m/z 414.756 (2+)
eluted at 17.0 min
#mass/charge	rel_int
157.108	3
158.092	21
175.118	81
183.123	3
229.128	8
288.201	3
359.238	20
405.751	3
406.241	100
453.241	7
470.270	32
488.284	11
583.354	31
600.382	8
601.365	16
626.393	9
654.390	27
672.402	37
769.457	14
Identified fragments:
prec-NH3^2+ 406.241
y1 175.118
y6 672.402
b4 470.270
b5 583.354
b6 654.390
y1-NH3 158.092
y3 359.238
y5 601.365
y4 488.284
a6 626.393
y2-NH3 229.128
b4-NH3 453.241
y1-H2O 157.108
prec-H2O^2+ 405.751
Ranked matches: {"RAIELAR": "90%"}
PTMs: none
Order not shown by the fragments: none

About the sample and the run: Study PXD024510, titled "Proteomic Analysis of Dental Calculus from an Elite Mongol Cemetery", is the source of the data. Sample details: organism: Homo sapiens; material: dental calculus (archaeological); extract: SP3 protein extraction, trypsin digest. The proteins were cleaved with trypsin. Which instrument? Q Exactive.